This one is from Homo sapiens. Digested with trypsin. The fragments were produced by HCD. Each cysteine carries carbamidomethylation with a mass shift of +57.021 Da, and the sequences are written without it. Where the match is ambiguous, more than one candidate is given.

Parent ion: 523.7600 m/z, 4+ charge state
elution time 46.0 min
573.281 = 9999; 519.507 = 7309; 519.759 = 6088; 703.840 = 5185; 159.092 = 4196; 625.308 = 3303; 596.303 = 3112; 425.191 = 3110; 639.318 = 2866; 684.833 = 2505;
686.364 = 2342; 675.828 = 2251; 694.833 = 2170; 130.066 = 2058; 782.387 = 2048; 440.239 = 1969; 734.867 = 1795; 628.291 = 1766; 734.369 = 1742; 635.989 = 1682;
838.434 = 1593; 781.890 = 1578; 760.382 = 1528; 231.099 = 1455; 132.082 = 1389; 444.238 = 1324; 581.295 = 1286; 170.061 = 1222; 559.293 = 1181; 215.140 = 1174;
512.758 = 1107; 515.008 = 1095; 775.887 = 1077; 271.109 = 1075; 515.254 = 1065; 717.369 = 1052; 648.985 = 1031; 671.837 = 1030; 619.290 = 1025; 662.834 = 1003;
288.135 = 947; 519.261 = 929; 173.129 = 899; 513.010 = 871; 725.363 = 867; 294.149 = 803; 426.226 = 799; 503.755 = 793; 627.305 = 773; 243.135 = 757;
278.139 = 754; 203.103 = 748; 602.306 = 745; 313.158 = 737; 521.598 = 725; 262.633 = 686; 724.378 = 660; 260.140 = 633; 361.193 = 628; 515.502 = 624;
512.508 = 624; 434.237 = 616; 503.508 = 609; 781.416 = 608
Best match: RWTEIEDSHTLVTVMM[Oxidation]K
Estimated probability: 0.75
Other contenders: RWTEIEDSHTLVTVM[Oxidation]MK 0.15
Observed mass: 2091.011 Da
Fragment ions (first sequence): {"immonium W": 159.092, "internal TE-CO": 203.103, "internal TL": 215.140, "internal TE": 231.099, "internal EI": 243.135, "internal WT-CO": 260.140, "y4++": 262.633, "b4-H2O++": 278.139, "internal WT": 288.135, "y2+": 294.149, "y5++": 313.158, "y3-CH4SO+": 361.193, "y3+": 425.191, "b3-H2O+": 426.226, "b3+": 444.238, "prec-H2O++++": 519.261, "prec-NH3++++": 519.507, "prec-NH3++++ 13C": 519.759, "b4+": 573.281, "b10-H2O++": 619.290, "y5+": 625.308, "b10++": 628.291, "y11++": 639.318, "y12-CH4SO++": 671.837, "b11-H2O++": 675.828, "b11++": 684.833, "b5+": 686.364, "y12-H2O++": 694.833, "y12++": 703.840, "y6+": 724.378, "b12-H2O++": 725.363, "b12++": 734.369, "b12++ 13C": 734.867, "y13++": 760.382, "b13-H2O++": 775.887}